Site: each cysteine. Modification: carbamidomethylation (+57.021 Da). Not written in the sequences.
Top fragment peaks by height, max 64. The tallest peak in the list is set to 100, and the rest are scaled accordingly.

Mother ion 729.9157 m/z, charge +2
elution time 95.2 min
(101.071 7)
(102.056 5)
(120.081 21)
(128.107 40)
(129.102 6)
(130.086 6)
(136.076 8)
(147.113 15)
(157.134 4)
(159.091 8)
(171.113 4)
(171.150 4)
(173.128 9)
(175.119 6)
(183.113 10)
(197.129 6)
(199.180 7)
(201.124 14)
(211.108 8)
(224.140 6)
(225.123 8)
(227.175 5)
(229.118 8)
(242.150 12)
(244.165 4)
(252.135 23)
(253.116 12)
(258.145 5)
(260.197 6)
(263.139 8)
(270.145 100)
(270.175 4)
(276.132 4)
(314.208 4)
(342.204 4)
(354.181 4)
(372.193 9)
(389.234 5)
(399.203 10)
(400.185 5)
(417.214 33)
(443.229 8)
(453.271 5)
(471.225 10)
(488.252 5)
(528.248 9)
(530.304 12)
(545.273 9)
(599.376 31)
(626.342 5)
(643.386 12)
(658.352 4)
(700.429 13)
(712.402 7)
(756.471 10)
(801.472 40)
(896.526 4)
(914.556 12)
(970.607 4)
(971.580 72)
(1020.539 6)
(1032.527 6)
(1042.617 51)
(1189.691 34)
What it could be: not identified

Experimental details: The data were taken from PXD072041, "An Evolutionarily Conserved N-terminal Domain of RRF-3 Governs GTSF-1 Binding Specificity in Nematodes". Species listed for the study: Caenorhabditis briggsae and Pristionchus pacificus. Gravid adult lysate immunoprecipitation; short SDS-PAGE run, in-gel trypsin digestion, StageTip desalting; nano-LC C18 94 min gradient on Q Exactive Plus, top 10 data-dependent acquisition, label-free quantification with MaxQuant. Enzyme used for proteolysis: trypsin. Data were collected with HCD fragmentation on Q Exactive Plus.